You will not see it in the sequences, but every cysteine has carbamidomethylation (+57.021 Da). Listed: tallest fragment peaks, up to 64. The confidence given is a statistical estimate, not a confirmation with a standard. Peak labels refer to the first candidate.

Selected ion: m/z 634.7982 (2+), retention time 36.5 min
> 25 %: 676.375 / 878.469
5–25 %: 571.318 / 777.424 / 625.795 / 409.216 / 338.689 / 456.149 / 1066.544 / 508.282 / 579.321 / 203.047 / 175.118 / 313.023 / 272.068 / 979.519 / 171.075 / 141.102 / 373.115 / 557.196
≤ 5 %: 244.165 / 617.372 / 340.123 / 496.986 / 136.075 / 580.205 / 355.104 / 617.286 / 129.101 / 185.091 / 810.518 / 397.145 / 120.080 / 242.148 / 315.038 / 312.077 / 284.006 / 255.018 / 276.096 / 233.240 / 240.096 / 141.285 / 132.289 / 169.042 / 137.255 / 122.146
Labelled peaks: 136.075 imm(Y) | 175.118 y1 | 203.047 b1 | 272.068 b2-18 | 338.689 y6^2 | 373.115 b3-18 | 409.216 y3 | 508.282 y4 | 579.321 y5 | 625.795 p-18^2 | 676.375 y6 | 777.424 y7 | 878.469 y8 | 979.519 y9 | 1066.544 y10
Putative peptide: [Acetyl]-CSTTTPAVYAR (confidence 99%)
Molecular formula: C53H85N15O19S; Backbone bonds with an ion: 9 of 10; Observed mass: 1267.582 Da

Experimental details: Derived from Homo sapiens. Ions fragmented via HCD.